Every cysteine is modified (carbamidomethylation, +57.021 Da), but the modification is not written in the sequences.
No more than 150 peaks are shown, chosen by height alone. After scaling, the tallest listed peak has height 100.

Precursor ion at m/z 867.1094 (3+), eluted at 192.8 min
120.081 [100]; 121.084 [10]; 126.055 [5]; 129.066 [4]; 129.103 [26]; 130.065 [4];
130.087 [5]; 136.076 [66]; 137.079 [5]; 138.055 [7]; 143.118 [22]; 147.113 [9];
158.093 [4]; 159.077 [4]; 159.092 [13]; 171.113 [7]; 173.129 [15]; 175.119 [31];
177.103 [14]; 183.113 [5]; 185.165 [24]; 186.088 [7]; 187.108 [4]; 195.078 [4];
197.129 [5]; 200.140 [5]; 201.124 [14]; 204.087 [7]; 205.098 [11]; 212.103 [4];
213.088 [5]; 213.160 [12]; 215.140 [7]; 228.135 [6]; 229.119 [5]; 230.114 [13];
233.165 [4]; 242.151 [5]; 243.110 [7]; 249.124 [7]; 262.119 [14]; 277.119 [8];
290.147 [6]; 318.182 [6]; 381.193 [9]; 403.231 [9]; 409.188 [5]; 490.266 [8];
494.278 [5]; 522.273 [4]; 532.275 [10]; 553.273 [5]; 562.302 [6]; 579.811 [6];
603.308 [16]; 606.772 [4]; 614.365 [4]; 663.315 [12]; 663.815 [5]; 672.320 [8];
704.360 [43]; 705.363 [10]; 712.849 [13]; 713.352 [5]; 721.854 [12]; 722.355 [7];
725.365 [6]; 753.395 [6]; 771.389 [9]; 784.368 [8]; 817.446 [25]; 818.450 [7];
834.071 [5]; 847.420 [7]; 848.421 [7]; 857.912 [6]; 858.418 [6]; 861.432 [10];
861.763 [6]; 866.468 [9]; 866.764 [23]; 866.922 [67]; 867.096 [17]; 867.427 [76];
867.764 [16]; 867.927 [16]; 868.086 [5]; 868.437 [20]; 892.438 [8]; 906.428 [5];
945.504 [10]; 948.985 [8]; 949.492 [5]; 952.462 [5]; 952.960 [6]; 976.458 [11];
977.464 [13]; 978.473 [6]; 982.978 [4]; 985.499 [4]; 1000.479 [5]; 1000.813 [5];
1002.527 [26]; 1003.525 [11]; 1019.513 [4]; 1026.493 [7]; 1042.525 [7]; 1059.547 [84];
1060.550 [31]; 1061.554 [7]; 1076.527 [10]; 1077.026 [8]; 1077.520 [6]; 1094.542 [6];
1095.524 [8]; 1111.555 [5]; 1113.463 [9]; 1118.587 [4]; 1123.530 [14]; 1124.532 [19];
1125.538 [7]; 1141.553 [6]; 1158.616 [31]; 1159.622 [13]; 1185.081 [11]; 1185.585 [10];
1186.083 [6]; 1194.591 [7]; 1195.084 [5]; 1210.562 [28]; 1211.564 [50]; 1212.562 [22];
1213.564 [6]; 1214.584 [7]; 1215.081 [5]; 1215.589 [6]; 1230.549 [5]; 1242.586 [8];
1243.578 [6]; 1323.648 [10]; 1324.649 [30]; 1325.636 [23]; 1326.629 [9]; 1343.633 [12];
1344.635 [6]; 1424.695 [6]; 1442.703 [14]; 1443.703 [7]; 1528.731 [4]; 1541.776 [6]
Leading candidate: LVDNGFHPDVFTVVGGQLTAEIDR (confidence 99%)
Modifications: none
Chemical formula: C116H179N31O37
Calculated monoisotopic mass: 2598.3078 Da
Precursor mass error: -0.6 ppm
Intensity explained: 42%
Cleavages seen: 12 of 23
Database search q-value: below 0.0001
Taxon: Bombyx mori
Residues whose order the peaks leave open: L1-V2, D3-V13
Fragment matches:
imm. F 120.081
imm. F 13C 121.084
y1-NH3 158.093
internal TV-CO 173.129
y1 175.119
internal GF-CO 177.103
internal TV-H2O 183.113
a2 185.165
internal GQ 186.088
internal LT-H2O 197.129
internal TV 201.124
internal GF 205.098
internal PD 213.088
b2 213.160
internal LT 215.140
internal ID 229.119
internal QL 242.151
internal GGQ 243.110
internal FT 249.124
y2 290.147
y3 403.231
y4 532.275
y11++ 579.811
y5 603.308
b12-NH3++ 663.315
b12-NH3++ 13C 663.815
y6 704.360
y6 13C 705.363
b13-NH3++ 712.849
b13-NH3++ 13C 713.352
y7 817.446
y7 13C 818.450
parent-NH3+++ 861.432
parent-NH3+++ 13C 861.763
y8 945.504
y9-NH3 985.499
y9 1002.527
y9 13C 1003.525
y10-NH3 1042.525
y10 1059.547
y10 13C 1060.550
y10 13C2 1061.554
b10-H2O 1076.527
y11 1158.616
y11 13C 1159.622
y22-H2O++ 1185.081
y22-H2O++ 13C 1185.585
y22-H2O++ 13C2 1186.083
b12-H2O 1324.649
b13-NH3 1424.695

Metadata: The sample analysed here came from Bombyx mori. Conditions of this sample: extract: HILIC glycopeptide enrichment, trypsin in-solution digest. Protein digestion was performed with trypsin. These are HCD spectra acquired on Q Exactive HF.